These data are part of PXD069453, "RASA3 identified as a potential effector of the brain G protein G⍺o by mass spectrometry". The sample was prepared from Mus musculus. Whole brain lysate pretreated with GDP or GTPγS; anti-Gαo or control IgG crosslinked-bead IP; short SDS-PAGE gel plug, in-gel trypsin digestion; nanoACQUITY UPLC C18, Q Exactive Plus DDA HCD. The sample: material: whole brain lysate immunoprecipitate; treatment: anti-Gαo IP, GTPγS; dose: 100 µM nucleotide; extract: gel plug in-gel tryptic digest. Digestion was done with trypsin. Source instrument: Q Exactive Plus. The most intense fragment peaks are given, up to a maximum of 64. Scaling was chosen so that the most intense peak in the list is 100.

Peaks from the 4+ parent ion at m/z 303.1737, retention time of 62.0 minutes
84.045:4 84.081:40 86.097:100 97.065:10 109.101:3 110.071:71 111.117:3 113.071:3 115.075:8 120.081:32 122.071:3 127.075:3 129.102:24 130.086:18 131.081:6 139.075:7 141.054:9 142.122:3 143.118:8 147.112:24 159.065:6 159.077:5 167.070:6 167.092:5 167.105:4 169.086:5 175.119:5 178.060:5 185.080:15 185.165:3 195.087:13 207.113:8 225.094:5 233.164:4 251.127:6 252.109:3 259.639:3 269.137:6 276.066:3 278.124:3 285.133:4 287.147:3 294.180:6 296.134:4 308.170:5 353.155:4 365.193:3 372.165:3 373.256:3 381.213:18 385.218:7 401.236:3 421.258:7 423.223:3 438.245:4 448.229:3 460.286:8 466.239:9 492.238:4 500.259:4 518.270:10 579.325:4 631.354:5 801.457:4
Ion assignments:
86.097,Imm-L/I
110.071,Imm-H
84.081,Imm-K-NH3
120.081,Imm-F
129.102,y1-H2O
147.112,y1
381.213,y3
130.086,y1-NH3
195.087,internal GH
518.270,y4
466.239,b5
251.127,y4-NH3^2
294.180,y2
131.081,internal TG-CO
308.170,internal HGL
167.092,internal GH-CO
631.354,y5
159.077,internal TG
353.155,internal TGHG
579.325,b6
296.134,internal TGH
438.245,a5
500.259,y4-H2O
801.457,y7
372.165,internal HSF
278.124,internal TGH-H2O
252.109,internal GHG
448.229,b5-H2O
365.193,internal GHGL
401.236,y7^2
259.639,y4^2
Possible sequences:
  LTGHGLIHSFK 99%
PTMs: none; Error: -0.7 ppm; Intensity explained: 71%; Bonds covered: 7 of 10; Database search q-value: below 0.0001; Protein: DmX-like protein 2 (Dmxl2, Q8BPN8); Location: 2967-2977; Organism: Mus musculus; Observed mass: 1208.666 Da; Order not fixed by the main ion series: L1-H4